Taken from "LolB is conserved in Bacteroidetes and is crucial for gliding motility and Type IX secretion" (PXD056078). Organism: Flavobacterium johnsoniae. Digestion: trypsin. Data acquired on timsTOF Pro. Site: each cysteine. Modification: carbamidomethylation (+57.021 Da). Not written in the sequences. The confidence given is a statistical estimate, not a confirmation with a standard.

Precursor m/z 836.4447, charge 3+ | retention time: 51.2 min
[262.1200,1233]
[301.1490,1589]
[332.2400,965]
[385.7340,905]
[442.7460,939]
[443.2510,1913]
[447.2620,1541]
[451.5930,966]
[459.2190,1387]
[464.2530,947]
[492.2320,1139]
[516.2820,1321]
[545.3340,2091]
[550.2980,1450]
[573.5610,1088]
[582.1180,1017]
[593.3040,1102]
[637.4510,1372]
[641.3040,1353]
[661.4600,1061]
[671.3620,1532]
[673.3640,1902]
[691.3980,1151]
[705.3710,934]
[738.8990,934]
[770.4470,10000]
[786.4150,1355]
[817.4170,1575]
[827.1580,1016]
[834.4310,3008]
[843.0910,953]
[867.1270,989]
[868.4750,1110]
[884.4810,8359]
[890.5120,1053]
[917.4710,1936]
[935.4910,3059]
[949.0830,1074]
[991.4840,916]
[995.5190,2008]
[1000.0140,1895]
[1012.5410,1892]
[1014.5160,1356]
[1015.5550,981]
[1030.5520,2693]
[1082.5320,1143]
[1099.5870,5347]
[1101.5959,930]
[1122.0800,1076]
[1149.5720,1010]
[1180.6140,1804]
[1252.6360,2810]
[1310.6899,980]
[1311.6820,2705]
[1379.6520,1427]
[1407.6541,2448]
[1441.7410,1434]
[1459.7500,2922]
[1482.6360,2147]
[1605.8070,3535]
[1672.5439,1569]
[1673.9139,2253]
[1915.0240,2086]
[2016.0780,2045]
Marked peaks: y5 545.3340; y7 770.4470; y8 884.4810; y8^2 442.7460; y9 1012.5410; y10 1099.5870; y10^2 550.2980; y14 1459.7500; y16 1673.9139; y18 1915.0240; y19 2016.0780; b5 593.3040; b7 834.4310; b8 935.4910; b11 1252.6360; y9-NH3 995.5190; y10-NH3 1082.5320; y11-H2O 1180.6140; y14-H2O 1441.7410; y19-NH3^2 1000.0140; b7-NH3 817.4170; b8-H2O 917.4710; b9-H2O 1030.5520; b15-H2O 1605.8070; FGG internal 262.1200; GGVS internal 301.1490
Proposed sequence: YTNLTQLTIFGGVSQNPQVDALK (very strong)
Mass error: +2.2 ppm
Matched intensity: 59%
Backbone bonds with an ion: 11 of 22
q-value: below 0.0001
Observed mass: 2506.312 Da